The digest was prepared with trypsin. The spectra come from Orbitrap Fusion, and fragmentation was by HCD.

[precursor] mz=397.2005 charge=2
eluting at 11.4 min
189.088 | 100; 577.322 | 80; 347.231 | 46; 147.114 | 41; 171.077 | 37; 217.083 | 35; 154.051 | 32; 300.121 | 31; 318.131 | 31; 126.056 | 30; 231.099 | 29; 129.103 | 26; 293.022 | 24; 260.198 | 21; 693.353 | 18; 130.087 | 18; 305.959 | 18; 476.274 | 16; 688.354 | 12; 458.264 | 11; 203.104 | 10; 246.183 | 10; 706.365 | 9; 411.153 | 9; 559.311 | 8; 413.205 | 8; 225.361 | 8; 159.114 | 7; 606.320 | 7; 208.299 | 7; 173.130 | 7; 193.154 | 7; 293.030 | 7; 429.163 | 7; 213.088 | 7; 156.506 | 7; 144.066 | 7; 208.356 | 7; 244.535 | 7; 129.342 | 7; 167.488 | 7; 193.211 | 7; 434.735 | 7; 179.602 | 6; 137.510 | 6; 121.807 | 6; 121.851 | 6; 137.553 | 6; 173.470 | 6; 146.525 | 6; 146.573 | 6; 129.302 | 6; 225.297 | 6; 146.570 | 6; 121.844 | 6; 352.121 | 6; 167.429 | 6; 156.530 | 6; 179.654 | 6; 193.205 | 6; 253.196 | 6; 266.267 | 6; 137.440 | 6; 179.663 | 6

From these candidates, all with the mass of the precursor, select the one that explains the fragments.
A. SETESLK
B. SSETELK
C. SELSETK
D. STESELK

Chosen: A (SETESLK).

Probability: 99%
Interpreted peaks:
147.114: y1
260.198: y2
347.231: y3
476.274: y4
577.322: y5
706.365: y6
217.083: b2
318.131: b3
129.103: y1-H2O
130.087: y1-NH3
458.264: y4-H2O
559.311: y5-H2O
688.354: y6-H2O
300.121: b3-H2O
429.163: b4-H2O
189.088: a2
203.104: ET-CO internal
213.088: ET-H2O internal
231.099: ET internal